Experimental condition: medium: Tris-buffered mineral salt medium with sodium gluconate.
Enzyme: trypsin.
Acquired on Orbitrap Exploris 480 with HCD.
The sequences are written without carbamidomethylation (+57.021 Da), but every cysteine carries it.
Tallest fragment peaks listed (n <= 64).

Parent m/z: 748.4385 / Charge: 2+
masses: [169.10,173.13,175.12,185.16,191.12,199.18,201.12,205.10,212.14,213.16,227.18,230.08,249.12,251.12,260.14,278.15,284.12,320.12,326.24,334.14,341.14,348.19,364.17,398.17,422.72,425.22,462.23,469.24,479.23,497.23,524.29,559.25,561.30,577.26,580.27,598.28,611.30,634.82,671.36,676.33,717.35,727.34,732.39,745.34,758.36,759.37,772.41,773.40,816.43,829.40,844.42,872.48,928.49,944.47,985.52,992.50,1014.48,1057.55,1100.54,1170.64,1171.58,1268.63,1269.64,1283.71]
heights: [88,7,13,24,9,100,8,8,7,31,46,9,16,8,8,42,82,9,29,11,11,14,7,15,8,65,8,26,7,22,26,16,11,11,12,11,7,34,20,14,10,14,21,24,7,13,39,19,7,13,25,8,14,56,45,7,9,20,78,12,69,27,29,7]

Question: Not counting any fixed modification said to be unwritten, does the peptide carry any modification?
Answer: Modifications to report: none.

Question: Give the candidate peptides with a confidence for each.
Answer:
* LVILLPDSIEEVR (99%)

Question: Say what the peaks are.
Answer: 175.12 y1, 732.39 y6, 944.47 y8, 1057.55 y9, 1170.64 y10, 1283.71 y11, 213.16 b2, 326.24 b3, 829.40 y7-H2O, 185.16 a2

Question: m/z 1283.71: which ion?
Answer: m/z 1283.71 is due to y11, that is, the last 11 residues (ILLPDSIEEVR), charge 1+.